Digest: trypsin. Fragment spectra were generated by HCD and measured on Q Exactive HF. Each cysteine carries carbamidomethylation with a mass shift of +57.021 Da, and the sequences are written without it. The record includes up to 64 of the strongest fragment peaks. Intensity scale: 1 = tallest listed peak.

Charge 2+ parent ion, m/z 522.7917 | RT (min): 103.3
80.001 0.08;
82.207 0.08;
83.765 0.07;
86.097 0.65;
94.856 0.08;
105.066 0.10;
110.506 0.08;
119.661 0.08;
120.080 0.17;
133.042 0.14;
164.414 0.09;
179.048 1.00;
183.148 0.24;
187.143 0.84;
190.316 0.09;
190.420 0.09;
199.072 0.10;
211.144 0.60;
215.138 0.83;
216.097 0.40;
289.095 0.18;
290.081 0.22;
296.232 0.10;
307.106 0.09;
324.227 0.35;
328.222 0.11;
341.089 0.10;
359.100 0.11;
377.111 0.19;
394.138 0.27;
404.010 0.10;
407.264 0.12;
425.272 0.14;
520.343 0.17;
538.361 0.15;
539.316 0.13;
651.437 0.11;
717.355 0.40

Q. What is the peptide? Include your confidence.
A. TIIPLISQC (0.99)

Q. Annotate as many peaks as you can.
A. L/I immonium (86.097); C(cam) immonium (133.042); y1 (179.048); internal-IP-CO (183.148); a2 (187.143); internal-IP (211.144); b2 (215.138); internal-SQ (216.097); y2-H2O (289.095); y2-NH3 (290.081); y2 (307.106); internal-IIP (324.227); b3 (328.222); y3-NH3 (377.111); y3 (394.138); b4-H2O (407.264); b4 (425.272); b5-H2O (520.343); b5 (538.361); internal-PLISQ (539.316); b6 (651.437); y6 (717.355)